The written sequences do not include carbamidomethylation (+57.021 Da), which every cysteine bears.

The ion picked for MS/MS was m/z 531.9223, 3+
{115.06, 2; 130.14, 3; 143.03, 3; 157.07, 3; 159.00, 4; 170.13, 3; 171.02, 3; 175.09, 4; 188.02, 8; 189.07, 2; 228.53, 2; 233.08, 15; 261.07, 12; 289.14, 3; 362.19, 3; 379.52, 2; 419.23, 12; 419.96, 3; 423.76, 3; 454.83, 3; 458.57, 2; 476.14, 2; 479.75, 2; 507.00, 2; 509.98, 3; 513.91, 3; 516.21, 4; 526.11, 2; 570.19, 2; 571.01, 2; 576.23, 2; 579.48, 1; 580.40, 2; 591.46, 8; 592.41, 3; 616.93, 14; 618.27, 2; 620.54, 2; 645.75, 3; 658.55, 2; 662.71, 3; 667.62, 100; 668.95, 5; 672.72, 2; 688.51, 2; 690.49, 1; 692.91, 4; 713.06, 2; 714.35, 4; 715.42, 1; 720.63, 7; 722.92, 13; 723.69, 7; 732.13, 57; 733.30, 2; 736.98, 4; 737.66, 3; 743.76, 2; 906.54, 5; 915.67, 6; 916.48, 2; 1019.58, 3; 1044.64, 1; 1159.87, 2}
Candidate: METGRLWEGDLMR
Estimated confidence: 0.99
Modified residues: none
Chemical formula: C67H108N20O21S2
Calculated monoisotopic mass: 1592.7439 Da
Explained intensity: 64%
Bond coverage: 7 of 12
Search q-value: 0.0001
From protein: Phosphoribosylaminoimidazole-succinocarboxamide synthase (purC, B7L1X6)
Order not fixed by the main ion series: G4-R5, W7-E8, G9-M12
Fragment annotation: 175.09: y1, 233.08: a2, 261.07: b2, 289.14: y2-NH3, 362.19: b3, 419.23: y3 or b4, 591.46: y5, 592.41: y5 13C, 616.93: y10²⁺, 667.62: y11²⁺, 722.92: y12-H2O²⁺, 732.13: y12²⁺, 906.54: y7, 1019.58: y8

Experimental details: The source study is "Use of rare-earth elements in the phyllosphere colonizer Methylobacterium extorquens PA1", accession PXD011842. This sample is of Methylorubrum extorquens PA1 origin. The proteins had been digested by trypsin. The peptide ions were fragmented by HCD; the mass spectrometer was Orbitrap Fusion. The fragment scans are low resolution (about ±0.5 m/z).